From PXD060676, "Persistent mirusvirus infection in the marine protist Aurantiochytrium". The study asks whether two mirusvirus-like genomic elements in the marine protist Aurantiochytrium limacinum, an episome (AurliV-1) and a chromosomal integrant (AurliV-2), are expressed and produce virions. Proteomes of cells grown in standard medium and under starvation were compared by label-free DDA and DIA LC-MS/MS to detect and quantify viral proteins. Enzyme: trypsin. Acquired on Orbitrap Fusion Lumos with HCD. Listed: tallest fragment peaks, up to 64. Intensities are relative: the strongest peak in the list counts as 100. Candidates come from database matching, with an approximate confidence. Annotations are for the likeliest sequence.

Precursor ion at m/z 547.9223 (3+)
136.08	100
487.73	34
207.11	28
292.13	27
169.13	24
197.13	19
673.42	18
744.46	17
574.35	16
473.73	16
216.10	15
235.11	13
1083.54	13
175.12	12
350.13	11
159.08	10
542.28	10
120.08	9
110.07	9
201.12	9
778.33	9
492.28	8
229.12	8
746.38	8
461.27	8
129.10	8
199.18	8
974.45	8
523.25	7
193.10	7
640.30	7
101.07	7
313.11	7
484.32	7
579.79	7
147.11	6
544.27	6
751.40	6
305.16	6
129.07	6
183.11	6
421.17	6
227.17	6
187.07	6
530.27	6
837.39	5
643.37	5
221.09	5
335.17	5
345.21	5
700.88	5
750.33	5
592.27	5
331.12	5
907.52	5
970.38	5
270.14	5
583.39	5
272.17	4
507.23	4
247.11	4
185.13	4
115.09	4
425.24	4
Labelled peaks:
y9	970.38
y12++	640.30
b2	129.07
b3	292.13
a2	101.07
internal PVLD	425.24
imm. H	110.07
imm. Y	136.08
Rank 1: AGYAPVLDCHTAHIAC
Estimated probability: 0.45
Other candidates: none
Measured neutral mass: 1640.745 Da